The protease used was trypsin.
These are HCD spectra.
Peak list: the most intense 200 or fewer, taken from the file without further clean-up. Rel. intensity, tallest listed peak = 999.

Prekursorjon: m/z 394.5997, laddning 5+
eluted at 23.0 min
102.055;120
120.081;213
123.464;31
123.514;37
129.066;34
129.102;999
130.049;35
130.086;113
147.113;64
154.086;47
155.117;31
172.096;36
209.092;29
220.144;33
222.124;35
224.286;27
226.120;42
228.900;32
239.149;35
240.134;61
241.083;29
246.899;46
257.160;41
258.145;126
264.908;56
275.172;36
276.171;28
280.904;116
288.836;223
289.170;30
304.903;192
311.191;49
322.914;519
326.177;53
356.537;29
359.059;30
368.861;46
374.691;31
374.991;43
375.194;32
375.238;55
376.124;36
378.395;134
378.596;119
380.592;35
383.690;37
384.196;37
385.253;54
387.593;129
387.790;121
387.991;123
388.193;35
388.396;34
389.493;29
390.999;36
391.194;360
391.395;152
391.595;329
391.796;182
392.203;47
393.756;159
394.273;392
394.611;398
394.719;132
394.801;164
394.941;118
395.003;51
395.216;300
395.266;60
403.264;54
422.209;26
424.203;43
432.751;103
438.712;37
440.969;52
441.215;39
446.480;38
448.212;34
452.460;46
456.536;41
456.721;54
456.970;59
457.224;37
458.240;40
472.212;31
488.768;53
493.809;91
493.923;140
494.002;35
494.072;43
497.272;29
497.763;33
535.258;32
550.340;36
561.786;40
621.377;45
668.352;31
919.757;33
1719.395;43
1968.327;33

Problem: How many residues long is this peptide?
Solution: Number of residues: 16.

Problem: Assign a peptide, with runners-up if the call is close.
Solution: KQAKEM[Oxidation]DEEDKAFKQK
Conf.: confident, 99%

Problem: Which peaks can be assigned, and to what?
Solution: y1 = 147.113 | y2 = 275.172 | y3 = 403.264 | y4 = 550.340 | y5 = 621.377 | y5^2+ = 311.191 | y6^2+ = 375.238 | y7^2+ = 432.751 | y7^3+ = 288.836 | y8^2+ = 497.272 | b2 = 257.160 | b7^2+ = 424.203 | y1-18 = 129.102 | y1-17 = 130.086 | y2-17 = 258.145 | y3-18 = 385.253 | b2-18 = 239.149 | b2-17 = 240.134 | b2-18^2+ = 120.081 | prec-18^5+ = 390.999 | prec-17^5+ = 391.194 | immonium E = 102.055 | y7^3+ M+1 = 289.170 | prec-17^5+ M+1 = 391.395 | prec-17^5+ M+2 = 391.595 | prec-17^5+ M+3 = 391.796

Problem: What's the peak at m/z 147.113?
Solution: The peak at m/z 147.113 comes from y1, that is, the last residue (K), charge 1+.

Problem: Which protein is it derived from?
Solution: Translation machinery-associated protein 7 (TMA7, Q9Y2S6), residues 17 to 32.

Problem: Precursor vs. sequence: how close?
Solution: Expected m/z 394.5997; deviation -0.1 ppm.